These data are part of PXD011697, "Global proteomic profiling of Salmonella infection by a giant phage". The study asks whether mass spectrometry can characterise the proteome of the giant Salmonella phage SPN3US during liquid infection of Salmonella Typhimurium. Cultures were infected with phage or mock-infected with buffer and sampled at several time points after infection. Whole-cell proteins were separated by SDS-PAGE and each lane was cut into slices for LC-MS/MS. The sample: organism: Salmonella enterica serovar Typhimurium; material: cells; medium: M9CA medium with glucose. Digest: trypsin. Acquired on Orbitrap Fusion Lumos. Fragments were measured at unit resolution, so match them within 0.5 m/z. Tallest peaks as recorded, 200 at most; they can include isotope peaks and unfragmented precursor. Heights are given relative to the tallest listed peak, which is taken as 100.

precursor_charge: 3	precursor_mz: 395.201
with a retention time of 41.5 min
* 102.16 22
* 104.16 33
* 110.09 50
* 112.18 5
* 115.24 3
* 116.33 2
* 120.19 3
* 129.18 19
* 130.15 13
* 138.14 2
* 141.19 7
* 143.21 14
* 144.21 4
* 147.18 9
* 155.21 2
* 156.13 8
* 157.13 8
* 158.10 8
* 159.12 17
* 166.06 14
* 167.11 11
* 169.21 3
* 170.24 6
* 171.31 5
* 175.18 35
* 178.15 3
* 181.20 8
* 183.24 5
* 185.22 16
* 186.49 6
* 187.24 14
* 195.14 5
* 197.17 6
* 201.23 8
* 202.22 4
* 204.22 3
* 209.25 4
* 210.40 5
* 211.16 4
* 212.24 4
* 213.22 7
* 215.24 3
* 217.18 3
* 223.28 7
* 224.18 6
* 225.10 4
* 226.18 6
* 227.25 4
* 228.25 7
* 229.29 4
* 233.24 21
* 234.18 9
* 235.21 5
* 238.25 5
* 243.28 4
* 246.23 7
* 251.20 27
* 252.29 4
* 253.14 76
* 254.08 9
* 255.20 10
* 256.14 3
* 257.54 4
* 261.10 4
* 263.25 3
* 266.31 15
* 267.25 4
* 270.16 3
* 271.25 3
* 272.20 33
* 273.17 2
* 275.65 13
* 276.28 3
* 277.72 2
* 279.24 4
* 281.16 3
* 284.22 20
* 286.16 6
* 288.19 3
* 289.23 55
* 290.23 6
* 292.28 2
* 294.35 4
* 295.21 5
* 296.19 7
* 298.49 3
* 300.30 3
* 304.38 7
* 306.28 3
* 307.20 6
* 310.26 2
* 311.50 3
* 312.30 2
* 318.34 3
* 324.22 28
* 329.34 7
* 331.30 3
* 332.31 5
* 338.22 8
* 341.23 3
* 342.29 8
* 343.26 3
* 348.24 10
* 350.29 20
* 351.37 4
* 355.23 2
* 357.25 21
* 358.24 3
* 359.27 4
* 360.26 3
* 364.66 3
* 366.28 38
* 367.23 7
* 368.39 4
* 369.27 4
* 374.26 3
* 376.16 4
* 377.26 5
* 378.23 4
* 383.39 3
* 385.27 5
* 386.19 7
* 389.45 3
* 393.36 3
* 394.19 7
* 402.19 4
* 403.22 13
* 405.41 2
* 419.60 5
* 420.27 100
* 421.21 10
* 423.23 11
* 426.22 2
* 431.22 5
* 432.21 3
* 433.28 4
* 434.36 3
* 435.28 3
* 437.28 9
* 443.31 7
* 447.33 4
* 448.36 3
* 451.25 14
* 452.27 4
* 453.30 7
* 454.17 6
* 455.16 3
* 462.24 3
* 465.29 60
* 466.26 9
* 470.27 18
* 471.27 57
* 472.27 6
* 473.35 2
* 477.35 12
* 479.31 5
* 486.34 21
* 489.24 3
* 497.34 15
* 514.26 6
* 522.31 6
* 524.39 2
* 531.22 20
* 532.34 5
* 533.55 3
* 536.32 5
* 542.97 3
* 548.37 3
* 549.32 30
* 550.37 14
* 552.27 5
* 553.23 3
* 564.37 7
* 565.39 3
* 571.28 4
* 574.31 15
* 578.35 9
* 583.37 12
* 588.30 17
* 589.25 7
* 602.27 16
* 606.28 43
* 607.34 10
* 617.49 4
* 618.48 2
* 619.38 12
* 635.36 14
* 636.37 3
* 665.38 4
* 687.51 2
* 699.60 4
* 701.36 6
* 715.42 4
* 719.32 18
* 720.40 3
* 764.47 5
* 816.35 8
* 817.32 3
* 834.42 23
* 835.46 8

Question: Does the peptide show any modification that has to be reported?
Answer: The answer is no.

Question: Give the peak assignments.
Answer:
104.16 imm M
110.09 imm H
158.10 y1-NH3
175.18 y1
185.22 a2
213.22 b2
233.24 b4(2+)
272.20 y2-NH3
289.23 y2
350.29 b3
351.37 b3 M+1
403.22 y3-NH3
420.27 y3
421.21 y3 M+1
437.28 a4
465.29 b4
466.26 b4 M+1
486.34 y8(2+)
549.32 y4
550.37 y4 M+1
578.35 b5
606.28 y5
607.34 y5 M+1
635.36 b6
636.37 b6 M+1
719.32 y6
720.40 y6 M+1
764.47 b7
834.42 y7
835.46 y7 M+1

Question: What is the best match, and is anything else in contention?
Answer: {"VIHDIGEMNR": 0.99}

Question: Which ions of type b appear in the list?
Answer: b2, b3, b4, b5, b6 and b7.